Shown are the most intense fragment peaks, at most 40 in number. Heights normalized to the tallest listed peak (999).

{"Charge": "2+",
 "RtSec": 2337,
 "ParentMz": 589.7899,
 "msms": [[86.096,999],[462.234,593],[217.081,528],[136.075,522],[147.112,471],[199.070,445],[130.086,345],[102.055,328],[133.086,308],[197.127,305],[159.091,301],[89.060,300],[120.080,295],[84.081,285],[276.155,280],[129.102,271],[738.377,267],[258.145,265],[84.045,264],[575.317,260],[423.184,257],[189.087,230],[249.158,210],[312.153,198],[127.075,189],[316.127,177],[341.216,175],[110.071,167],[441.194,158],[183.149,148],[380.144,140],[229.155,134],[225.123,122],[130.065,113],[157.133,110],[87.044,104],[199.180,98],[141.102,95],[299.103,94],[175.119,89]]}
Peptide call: [Gln->pyro-Glu]-QLSEYIWEK (confidence 0.99)
Calculated monoisotopic mass: 1177.5655 Da
Backbone bonds with an ion: 7 of 8
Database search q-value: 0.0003
Protein: Inactive deaminase YJL070C (YJL070C, P40361)
Location: 355-363
Protein's organism: Saccharomyces cerevisiae
Order taken from the database: Q1-L2
Labelled peaks: 86.096 imm L/I; 462.234 y3; 217.081 internal SE; 136.075 imm Y; 147.112 y1; 199.070 internal SE-18; 130.086 y1-17; 102.055 imm E; 197.127 a2; 159.091 imm W; 84.081 imm K-17; 276.155 y2; 129.102 y1-18; 738.377 y5; 258.145 y2-18; 84.045 a1; 575.317 y4; 423.184 b4-18; 189.087 internal SE-28; 312.153 b3; 316.127 internal WE; 441.194 b4; 380.144 internal SEY; 225.123 b2

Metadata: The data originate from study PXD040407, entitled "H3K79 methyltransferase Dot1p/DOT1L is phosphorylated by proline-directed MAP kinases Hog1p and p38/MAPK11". The sample is from Saccharomyces cerevisiae. The proteins had been digested by trypsin. Spectra from Q Exactive HF.